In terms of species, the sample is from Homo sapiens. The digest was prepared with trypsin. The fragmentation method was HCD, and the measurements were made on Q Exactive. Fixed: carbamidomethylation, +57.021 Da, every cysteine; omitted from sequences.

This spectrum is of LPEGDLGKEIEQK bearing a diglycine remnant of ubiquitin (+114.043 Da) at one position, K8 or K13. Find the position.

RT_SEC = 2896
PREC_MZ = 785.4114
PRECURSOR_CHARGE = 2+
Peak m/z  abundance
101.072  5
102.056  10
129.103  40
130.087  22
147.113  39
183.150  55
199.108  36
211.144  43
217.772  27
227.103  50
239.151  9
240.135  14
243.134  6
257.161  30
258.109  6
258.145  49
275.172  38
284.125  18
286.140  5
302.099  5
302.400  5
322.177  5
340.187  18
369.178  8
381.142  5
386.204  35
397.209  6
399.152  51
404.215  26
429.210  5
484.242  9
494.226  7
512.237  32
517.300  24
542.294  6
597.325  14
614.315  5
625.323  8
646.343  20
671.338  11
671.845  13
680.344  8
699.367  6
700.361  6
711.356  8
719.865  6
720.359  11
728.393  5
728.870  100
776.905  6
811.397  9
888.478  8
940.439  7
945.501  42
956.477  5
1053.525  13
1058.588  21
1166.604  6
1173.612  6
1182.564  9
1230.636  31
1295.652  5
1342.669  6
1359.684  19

The modification is assigned to K8: LPEGDLGK[GG]EIEQK. K8 accounts for y1 at 147.113, y2 at 275.172 and y3 at 404.215, which K13 cannot do.

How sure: secure
Ion assignments: 101.07 = Q immonium | 102.06 = E immonium | 129.10 = y1-18 | 130.09 = y1-17 | 147.11 = y1 | 183.15 = a2 | 199.11 = int PE-28 | 211.14 = b2 | 227.10 = int PE | 243.13 = int EI | 257.16 = y2-18 | 258.11 = int EQ | 258.15 = y2-17 | 275.17 = y2 | 284.13 = int PEG | 286.14 = int GDL | 302.10 = int EGD | 322.18 = b3-18 | 340.19 = b3 | 386.20 = y3-18 | 397.21 = b4 | 399.15 = int PEGD | 404.22 = y3 | 429.21 = int GK[GG]E | 484.24 = a5 | 494.23 = b5-18 | 512.24 = b5 | 517.30 = y4 | 542.29 = int LGK[GG]E | 597.33 = a6 | 614.32 = int K[GG]EIE | 625.32 = b6 | 646.34 = y5 | 671.34 = y11-18^2 | 671.85 = y11-18^2 iso1 | 680.34 = y11^2 | 719.87 = y12-18^2 | 720.36 = y12-17^2 | 728.87 = y12^2 | 776.91 = parent-17^2 | 888.48 = y6 | 945.50 = y7 | 1053.53 = b9 | 1058.59 = y8 | 1166.60 = b10 | 1173.61 = y9 | 1230.64 = y10 | 1295.65 = b11 | 1359.68 = y11